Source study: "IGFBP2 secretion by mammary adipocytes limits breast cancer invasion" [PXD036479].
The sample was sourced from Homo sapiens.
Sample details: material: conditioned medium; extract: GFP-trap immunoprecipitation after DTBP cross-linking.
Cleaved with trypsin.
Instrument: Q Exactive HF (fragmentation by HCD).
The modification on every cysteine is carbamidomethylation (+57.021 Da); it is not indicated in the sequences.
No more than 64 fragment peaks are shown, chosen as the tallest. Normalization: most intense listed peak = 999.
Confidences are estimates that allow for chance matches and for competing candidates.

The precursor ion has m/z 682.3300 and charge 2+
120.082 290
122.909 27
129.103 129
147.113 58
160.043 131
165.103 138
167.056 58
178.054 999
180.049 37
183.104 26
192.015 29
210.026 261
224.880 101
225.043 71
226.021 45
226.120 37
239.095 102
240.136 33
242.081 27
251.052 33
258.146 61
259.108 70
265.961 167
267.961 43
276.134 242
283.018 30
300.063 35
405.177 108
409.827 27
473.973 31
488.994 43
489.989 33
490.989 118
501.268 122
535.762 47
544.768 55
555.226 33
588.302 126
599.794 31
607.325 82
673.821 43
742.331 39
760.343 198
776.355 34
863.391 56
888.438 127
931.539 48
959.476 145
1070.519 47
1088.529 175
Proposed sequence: FQEAKGDSPQEK
P(correct): 0.99
Mods: none
Chemical formula: C58H90N16O22
Bonds covered: 7 of 11
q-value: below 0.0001
Protein match: Transcription factor A, mitochondrial (TFAM, Q00059)
Taxon: Homo sapiens
Observed mass: 1362.645 Da
Order not fixed by the main ion series: F1-Q2, G6-D7, P9-E11
Assignments: 147.11 [y(1)], 501.27 [y(4)], 588.30 [y(5)], 760.34 [y(7)], 888.44 [y(8)], 959.48 [y(9)], 1088.53 [y(10)], 544.77 [y(10) 2+], 276.13 [b(2)], 405.18 [b(3)], 776.36 [b(7)], 863.39 [b(8)], 129.10 [y(1)-H2O], 258.15 [y(2)-H2O], 742.33 [y(7)-H2O], 1070.52 [y(10)-H2O], 535.76 [y(10)-H2O 2+], 599.79 [y(11)-H2O 2+], 259.11 [b(2)-NH3], 673.82 [parent-NH3 2+], 226.12 [int. PQ], 120.08 [imm F]